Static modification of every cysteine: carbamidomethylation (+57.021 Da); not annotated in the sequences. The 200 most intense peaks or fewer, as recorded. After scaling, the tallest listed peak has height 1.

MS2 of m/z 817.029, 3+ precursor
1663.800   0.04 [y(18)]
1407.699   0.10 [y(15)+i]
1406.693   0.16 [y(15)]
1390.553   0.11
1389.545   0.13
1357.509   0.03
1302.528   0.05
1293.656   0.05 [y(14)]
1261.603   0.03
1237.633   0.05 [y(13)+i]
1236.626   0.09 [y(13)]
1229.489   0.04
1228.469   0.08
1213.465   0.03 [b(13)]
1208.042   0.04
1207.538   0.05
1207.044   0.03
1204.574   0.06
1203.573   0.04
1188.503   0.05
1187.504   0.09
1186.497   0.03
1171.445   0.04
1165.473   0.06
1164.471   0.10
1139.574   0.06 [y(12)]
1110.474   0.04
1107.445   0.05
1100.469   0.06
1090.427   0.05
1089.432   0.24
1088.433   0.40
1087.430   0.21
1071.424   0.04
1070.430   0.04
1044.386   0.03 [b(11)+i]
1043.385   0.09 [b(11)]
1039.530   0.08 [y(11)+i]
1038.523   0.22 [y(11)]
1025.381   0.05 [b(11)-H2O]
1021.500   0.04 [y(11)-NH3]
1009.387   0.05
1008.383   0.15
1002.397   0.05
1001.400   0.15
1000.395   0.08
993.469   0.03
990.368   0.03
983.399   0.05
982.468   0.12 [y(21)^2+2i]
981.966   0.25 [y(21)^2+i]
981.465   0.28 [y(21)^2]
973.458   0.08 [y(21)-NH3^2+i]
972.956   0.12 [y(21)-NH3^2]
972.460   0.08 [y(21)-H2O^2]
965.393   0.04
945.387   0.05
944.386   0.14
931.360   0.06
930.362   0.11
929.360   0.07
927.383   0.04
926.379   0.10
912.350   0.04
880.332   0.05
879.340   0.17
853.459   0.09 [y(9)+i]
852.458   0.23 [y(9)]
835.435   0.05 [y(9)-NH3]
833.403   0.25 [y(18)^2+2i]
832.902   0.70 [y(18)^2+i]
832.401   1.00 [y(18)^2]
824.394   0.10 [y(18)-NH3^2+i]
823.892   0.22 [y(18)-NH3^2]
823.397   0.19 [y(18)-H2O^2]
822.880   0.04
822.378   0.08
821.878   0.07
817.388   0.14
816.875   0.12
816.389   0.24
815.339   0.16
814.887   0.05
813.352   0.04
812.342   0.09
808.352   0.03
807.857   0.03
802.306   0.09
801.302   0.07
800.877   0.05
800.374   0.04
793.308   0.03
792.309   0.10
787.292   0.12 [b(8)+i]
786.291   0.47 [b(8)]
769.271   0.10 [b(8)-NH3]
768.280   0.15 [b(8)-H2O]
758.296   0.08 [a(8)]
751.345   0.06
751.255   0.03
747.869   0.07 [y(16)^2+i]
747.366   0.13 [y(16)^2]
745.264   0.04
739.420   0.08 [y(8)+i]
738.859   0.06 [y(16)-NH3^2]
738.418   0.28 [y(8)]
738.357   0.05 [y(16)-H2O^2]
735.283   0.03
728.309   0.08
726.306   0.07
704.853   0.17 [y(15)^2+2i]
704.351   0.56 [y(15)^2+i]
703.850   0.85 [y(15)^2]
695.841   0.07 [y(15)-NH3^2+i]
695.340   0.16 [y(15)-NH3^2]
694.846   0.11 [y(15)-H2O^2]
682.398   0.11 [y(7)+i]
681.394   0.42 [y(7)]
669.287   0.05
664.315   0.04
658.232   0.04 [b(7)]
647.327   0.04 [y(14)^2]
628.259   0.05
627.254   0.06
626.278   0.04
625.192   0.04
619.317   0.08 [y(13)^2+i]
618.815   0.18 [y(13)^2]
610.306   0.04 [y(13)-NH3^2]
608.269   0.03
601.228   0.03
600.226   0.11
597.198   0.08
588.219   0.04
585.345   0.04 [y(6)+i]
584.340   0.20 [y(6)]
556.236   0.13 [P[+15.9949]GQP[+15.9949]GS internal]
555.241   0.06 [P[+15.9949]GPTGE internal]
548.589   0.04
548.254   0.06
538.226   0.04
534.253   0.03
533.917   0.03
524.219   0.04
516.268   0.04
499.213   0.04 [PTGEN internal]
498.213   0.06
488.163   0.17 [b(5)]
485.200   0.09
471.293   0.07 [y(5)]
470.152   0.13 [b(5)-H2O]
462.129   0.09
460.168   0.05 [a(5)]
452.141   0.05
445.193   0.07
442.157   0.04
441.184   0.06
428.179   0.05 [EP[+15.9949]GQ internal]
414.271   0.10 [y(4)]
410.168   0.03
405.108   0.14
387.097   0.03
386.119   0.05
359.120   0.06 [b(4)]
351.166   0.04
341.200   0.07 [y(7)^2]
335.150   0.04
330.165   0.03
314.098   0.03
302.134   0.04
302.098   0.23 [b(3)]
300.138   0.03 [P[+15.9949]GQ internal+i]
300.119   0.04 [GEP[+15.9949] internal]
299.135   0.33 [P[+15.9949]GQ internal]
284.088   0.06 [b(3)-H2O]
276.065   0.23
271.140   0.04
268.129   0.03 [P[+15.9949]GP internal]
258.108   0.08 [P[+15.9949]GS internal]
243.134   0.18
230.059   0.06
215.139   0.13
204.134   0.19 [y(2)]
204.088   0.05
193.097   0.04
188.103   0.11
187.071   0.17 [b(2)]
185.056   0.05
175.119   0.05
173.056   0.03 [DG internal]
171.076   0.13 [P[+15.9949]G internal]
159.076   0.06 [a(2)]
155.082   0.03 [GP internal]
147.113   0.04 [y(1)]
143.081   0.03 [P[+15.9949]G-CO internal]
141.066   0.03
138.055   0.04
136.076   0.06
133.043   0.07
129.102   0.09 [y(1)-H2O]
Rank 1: GEDGEP[+15.9949]GQP[+15.9949]GSP[+15.9949]GPTGENGPP[+15.9949]GPLGK [more likely than not]

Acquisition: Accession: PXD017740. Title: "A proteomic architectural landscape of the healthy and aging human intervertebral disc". Sampled organism(s): Homo sapiens. Enzymatic digestion was performed using trypsin. Mass spectrometer: Orbitrap Fusion Lumos. Fragmentation method: HCD.